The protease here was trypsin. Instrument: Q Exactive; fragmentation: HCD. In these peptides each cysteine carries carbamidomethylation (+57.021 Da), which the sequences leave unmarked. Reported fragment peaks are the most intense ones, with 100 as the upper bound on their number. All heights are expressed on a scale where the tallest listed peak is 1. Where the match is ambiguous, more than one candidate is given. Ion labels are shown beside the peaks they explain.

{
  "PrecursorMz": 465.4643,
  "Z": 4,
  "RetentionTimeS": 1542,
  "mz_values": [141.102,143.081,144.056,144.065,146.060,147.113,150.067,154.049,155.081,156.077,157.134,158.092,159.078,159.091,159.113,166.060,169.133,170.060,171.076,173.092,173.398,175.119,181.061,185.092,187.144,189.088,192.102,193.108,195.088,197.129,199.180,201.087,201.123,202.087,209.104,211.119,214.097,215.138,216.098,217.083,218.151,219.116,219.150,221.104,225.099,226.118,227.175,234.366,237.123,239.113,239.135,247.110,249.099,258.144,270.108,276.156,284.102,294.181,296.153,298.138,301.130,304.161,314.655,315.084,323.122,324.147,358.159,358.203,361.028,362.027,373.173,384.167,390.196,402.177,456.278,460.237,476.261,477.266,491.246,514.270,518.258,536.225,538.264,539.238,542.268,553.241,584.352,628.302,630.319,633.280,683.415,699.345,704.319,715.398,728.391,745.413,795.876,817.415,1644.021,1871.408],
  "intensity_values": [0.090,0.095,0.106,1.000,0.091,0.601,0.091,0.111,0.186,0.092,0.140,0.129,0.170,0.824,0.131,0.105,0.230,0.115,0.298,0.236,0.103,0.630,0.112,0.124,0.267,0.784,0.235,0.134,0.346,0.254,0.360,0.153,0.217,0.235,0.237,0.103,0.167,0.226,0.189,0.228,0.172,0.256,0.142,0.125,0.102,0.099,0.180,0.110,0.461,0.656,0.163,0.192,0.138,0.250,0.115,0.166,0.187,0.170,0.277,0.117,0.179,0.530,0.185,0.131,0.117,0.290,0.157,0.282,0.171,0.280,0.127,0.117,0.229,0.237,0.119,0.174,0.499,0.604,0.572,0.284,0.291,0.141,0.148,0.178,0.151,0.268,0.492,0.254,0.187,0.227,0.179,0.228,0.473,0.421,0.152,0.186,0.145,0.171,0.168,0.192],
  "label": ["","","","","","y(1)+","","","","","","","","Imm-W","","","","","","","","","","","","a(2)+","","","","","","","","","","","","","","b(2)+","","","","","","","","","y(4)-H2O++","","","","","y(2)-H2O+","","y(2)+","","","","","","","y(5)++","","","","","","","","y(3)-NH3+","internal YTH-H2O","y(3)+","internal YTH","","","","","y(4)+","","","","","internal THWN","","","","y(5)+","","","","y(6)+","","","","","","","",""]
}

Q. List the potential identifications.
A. DTYTHWNIEAHTNEK, 99%

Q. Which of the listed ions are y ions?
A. y1, y2, y3, y4, y5 and y6.

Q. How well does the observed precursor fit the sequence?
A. The m/z calculates to 465.4643, so the error is -0.1 ppm.

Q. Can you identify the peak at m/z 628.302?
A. The peak at m/z 628.302 is the ion y(5)+, which here means the last 5 residues (HTNEK), charge 1+.